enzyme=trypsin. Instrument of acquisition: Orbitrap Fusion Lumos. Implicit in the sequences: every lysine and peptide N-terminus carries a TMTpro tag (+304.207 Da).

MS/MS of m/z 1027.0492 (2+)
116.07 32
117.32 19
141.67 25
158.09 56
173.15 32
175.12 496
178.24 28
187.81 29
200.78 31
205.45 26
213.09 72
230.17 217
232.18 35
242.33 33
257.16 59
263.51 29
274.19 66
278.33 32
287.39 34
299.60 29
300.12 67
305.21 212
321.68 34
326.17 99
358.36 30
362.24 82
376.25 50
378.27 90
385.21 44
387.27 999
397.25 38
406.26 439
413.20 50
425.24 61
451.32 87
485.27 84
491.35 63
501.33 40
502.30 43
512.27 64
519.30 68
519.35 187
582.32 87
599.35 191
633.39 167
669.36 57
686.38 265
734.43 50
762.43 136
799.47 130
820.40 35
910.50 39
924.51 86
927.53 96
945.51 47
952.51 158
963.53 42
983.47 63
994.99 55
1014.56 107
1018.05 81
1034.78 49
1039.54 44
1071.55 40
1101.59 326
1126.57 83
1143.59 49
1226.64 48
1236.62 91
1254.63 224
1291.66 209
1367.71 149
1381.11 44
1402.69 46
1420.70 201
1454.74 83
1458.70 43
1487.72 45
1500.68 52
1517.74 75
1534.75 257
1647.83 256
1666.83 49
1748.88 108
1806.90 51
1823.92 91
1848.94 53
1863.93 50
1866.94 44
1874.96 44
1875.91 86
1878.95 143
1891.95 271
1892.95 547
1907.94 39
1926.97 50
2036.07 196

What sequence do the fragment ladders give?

The precursor, m/z 1027.0492 with charge state 2+, has neutral mass 2052.084 Da.

The y-ion series, read from the C-terminus, with a start of 19.018 (water plus a proton):
y1 175.12: +156.10 = R
y2 274.19: +99.07 = V
y3 387.27: +113.08 = L/I
y4 502.30: +115.03 = D
y5 599.35: +97.05 = P
y6 686.38: +87.03 = S
y7 799.47: +113.09 = L/I
y8 927.53: +128.06 = Q
y9 1014.56: +87.03 = S
y10 1101.59: +87.03 = S
y11 1291.66: +190.07 = W(+3.99)
y12 1420.70: +129.04 = E
y13 1534.75: +114.05 = N
y14 1647.83: +113.08 = L/I
Last y ion to whole peptide (MH+): 405.26 = T with the terminal +304.21

b ladder (N-terminus first), start = proton (1.007):
b1 406.26: +405.25 = T with the terminal +304.21
b2 519.35: +113.09 = L/I
b3 633.39: +114.04 = N
b4 762.43: +129.04 = E
b5 952.51: +190.08 = W(+3.99)
b6 1039.54: +87.03 = S
b7 1126.57: +87.03 = S
b8 1254.63: +128.06 = Q
b9 1367.71: +113.08 = L/I
b10 1454.74: +87.03 = S
b12 1666.83: +212.09 = a gap that may be D + P (this step gives no order)
Going from the last b ion to the whole peptide (MH+ minus water): 368.25 = a gap, left open

Match = TLNEW(kyn)SSQISPDLVR, mass (calc.) = 2052.081 Da. Note that the steps do not separate L from I.

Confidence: probable, 90%
Peak annotations: 158.09 (y1-NH3) | 175.12 (y1) | 213.09 (int(PD)) | 257.16 (y2-NH3) | 274.19 (y2) | 300.12 (int(SPD)) | 305.21 (intact tag) | 326.17 (int(PDL)) | 378.27 (a1) | 387.27 (y3) | 406.26 (b1) | 413.20 (int(ISPD)) | 425.24 (int(PDLV)) | 485.27 (y4-NH3) | 491.35 (a2) | 501.33 (b2-H2O) | 502.30 (y4) | 519.35 (b2) | 582.32 (y5-NH3) | 599.35 (y5) | 633.39 (b3) | 669.36 (y6-NH3) | 686.38 (y6) | 734.43 (a4) | 762.43 (b4) | 799.47 (y7) | 910.50 (y8-NH3) | 924.51 (a5) | 927.53 (y8) | 952.51 (b5) | 1014.56 (y9) | 1018.05 (prec-H2O(2+)) | 1039.54 (b6) | 1101.59 (y10) | 1126.57 (b7) | 1226.64 (a8) | 1236.62 (b8-H2O) | 1254.63 (b8) | 1291.66 (y11) | 1367.71 (b9) | 1402.69 (y12-H2O) | 1420.70 (y12) | 1454.74 (b10) | 1517.74 (y13-NH3) | 1534.75 (y13) | 1647.83 (y14) | 1666.83 (b12)